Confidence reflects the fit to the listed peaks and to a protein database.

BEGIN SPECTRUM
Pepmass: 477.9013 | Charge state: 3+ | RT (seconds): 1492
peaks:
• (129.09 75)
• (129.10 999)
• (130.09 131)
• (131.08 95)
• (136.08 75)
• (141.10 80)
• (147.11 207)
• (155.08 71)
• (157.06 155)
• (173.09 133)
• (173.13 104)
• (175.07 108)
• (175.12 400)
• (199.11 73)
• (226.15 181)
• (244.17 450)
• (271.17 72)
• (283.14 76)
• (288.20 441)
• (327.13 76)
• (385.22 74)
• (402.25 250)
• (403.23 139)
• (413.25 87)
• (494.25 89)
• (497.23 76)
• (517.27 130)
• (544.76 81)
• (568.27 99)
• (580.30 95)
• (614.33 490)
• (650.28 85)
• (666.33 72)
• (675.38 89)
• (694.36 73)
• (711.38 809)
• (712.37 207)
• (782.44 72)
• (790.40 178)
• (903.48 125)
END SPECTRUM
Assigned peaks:
- y1 +R, 175.12
- y2 +L, 288.20
- y3 +N, 402.25
- y4 +D, 517.27
- y5 +P, 614.33
- y6 +P, 711.38
- b3++ +EKS, 173.09
- b6 +SM(+15.99)A, 650.28
- y2-NH3, 271.17
- y3-NH3, 385.22
- y6-NH3, 694.36
- int(SS-H2O), 157.06
- int(SS), 175.07
- int(PDN), 327.13
Match: EKSSM(+15.99)AAPPDNLR 98%
Mods: oxidation on M5
Elemental formula: C58H98N18O22S
Calculated monoisotopic mass: 1430.6824 Da
Precursor error: -0.2 ppm
Bonds covered: 8 of 12
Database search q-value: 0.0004
Specificity: one end was not made by the enzyme

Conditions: Trypsin shaving of the conidial surface of four Aspergillus species (A. fumigatus, A. fischeri, A. oerlinghausenensis, A. lentulus) in resting and swollen (4 h germinated) conidia. The aim is to find surface proteins unique to A. fumigatus. Three biological replicates per species. Recorded for this sample: material: conidial surface peptides (trypsin shaving); medium: potato dextrose agar. The digest was prepared with trypsin. The experiment used Q Exactive HF as its mass spectrometer.